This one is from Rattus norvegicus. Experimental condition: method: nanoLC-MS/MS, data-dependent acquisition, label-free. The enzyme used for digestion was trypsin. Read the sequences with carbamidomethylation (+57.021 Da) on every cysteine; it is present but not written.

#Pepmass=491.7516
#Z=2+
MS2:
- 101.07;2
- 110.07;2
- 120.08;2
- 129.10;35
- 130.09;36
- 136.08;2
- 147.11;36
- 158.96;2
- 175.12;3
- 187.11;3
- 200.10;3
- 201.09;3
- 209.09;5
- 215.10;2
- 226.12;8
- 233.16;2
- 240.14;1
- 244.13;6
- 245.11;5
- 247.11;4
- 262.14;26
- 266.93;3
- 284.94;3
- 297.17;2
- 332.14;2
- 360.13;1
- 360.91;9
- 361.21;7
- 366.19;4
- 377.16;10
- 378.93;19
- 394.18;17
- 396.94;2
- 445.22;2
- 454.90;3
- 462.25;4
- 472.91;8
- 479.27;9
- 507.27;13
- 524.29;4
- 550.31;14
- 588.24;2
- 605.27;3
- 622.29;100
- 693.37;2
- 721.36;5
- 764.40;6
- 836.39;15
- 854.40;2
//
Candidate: KERAVVDK + a calcium ion in place of two protons (+37.947 Da) (site open)
Assignment confidence: 0.90
From protein: ATP-binding cassette sub-family D member 3 (Abcd3, P16970) | Location: 54-61 | Organism: Rattus norvegicus | Precursor neutral mass: 981.489 Da
Fragment assignments: 622.29 [b(5)]; 147.11 [y(1)]; 130.09 [y(1)-NH3]; 129.10 [y(1)-H2O]; 262.14 [y(2)]; 836.39 [b(7)]; 361.21 [y(3)]; 244.13 [y(2)-H2O]; 721.36 [b(6)]; 245.11 [y(2)-NH3]; 605.27 [b(5)-NH3]; 187.11 [int. VD-CO]; 215.10 [int. VD]; 854.40 [y(7)]; 693.37 [a(6)]